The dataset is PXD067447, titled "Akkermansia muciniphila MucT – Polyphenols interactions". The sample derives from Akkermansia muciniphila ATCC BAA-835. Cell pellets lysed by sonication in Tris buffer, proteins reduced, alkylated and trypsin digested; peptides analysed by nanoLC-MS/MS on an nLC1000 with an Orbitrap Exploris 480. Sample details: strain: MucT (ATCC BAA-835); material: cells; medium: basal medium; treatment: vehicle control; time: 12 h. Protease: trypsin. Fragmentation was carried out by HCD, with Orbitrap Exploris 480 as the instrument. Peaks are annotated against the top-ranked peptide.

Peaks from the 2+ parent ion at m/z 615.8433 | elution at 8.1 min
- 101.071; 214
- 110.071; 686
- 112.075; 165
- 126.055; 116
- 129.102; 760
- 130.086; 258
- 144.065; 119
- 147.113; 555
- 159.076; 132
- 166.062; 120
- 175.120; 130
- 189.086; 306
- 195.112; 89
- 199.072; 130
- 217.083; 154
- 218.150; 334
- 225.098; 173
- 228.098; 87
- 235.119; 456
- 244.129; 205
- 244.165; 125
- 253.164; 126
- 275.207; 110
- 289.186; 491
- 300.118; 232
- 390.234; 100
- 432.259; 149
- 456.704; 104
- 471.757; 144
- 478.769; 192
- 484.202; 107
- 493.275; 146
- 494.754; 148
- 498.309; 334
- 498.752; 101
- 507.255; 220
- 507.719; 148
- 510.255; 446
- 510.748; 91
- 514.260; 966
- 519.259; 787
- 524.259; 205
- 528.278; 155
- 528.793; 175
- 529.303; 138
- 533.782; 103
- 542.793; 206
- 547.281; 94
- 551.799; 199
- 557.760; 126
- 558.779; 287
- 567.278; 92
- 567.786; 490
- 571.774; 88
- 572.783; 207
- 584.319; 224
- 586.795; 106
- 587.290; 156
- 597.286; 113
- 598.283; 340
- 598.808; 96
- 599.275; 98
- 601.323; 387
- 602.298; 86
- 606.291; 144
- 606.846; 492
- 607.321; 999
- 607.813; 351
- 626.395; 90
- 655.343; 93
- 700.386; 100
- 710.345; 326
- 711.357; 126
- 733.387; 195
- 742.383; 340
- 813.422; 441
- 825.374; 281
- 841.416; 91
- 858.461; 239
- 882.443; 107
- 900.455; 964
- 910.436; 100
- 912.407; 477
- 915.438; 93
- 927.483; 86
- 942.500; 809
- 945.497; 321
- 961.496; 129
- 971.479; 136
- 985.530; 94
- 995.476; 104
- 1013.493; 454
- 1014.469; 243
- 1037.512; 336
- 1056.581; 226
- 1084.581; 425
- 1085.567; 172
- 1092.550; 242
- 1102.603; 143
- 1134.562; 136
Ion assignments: y1 +K at 147.113; y2 +A at 218.150; y3 +A at 289.186; y7 at 733.387; y9 +LD at 961.496; b4 at 498.309; b5 +K at 626.395; b8 +NSD at 942.500; b8^2 at 471.757; b10 +AA at 1084.581; b10^2 at 542.793; y1-H2O at 129.102; y1-NH3 at 130.086; b2-NH3 at 253.164; b9-NH3^2 at 498.752; b10-H2O^2 at 533.782; a10 at 1056.581; precursor-H2O^2 at 606.846; precursor-NH3^2 at 607.321
Best hit: LRLDKNSDAAK [99%]
Modified residues: none; Molecular formula: C51H91N17O18; Precursor mass error: -0.6 ppm; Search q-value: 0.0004; Protein's organism: Akkermansia muciniphila; Stretches of unproven order: L1-R2, L3-D4, N6-D8